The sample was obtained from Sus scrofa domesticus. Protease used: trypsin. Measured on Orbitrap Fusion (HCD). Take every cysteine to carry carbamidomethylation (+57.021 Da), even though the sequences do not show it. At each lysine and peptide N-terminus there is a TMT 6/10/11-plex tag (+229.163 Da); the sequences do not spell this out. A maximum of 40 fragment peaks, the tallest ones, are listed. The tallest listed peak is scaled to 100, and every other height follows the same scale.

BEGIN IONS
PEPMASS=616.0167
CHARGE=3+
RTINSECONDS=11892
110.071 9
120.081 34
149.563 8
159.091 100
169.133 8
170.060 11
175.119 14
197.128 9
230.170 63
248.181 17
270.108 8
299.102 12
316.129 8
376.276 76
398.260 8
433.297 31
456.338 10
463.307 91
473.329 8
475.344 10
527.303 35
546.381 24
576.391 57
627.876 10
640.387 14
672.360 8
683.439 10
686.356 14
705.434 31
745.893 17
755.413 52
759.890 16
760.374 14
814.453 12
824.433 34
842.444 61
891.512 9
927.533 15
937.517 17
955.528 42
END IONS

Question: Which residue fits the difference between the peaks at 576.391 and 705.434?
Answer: Measured gap 129.043 versus residue mass 129.043: a match to glutamate (E).

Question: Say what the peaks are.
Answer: {"y(1)": 376.28, "y(2)": 463.31, "y(3)": 576.39, "y(4)": 705.43, "y(5)": 891.51, "b(2)": 398.26, "b(3)": 527.30, "b(4)": 640.39, "b(5)": 755.41, "b(6)": 842.44, "b(7)": 955.53, "b(6)-H2O": 824.43, "b(7)-H2O": 937.52, "a(6)": 814.45, "a(7)": 927.53, "int WE": 316.13, "W immonium": 159.09, "tag ion": 230.17}

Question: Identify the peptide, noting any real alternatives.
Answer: PAEIDSLWEISK
Certainty: 99%
Not ruled out: none close

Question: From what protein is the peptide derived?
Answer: NADH dehydrogenase [ubiquinone] flavoprotein 1, mitochondrial (NDUFV1, A0A8D1GLK1), residues 406 to 417 (shared; other genes: 3).

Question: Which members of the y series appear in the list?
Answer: y1, y2, y3, y4 and y5.

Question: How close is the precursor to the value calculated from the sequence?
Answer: Since the calculated m/z is 616.0169, the error works out to -0.4 ppm.